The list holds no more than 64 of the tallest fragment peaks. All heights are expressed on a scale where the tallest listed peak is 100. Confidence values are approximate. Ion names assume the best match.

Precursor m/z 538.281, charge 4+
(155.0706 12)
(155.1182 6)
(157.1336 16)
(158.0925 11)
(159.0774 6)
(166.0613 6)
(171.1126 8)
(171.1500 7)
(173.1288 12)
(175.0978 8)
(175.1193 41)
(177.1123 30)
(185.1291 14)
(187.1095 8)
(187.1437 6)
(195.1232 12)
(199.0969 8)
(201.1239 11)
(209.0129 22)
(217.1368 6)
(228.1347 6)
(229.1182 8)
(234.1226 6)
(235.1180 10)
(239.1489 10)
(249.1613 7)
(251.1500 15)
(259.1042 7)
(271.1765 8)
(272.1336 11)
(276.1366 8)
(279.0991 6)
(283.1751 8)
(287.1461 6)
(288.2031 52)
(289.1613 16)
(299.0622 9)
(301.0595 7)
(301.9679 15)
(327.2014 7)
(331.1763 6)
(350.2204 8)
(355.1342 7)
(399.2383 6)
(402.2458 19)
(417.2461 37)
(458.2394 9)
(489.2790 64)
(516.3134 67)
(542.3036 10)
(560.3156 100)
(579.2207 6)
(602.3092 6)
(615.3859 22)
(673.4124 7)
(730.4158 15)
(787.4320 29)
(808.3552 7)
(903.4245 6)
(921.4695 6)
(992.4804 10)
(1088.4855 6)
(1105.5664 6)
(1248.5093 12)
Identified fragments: 158.0925 (y_1-NH3), 175.1193 (y_1), 228.1347 (internal IGG), 259.1042 (internal GGGS), 272.1336 (y_2-NH3), 289.1613 (y_2), 402.2458 (y_3), 489.2790 (y_4), 542.3036 (y_5-H2O), 560.3156 (y_5), 579.2207 (internal HYDY), 673.4124 (y_6), 730.4158 (y_7), 787.4320 (y_8), 808.3552 (b_6), 903.4245 (b_7-H2O), 992.4804 (b_8), 1105.5664 (b_9)
Leading candidate: TKHYDYIAIGGGSGGIASINR
Probability: 0.99
PTMs: none
Chemical formula: C94H148N28O30
Theoretical neutral mass: 2149.0916 Da
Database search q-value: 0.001
Measured neutral mass: 2149.095 Da

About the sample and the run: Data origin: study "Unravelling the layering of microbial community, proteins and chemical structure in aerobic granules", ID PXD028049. Cation-exchange resin extraction of layers under shear; liquid-liquid protein extraction, in-gel tryptic digestion, desalting; LC-ESI-MS/MS on a Q Exactive HF. Conditions of this sample: organism: microbial community (aerobic granular sludge); extract: cation exchange resin layer extraction, protein. The proteins were cleaved with trypsin. MS used: Q Exactive HF.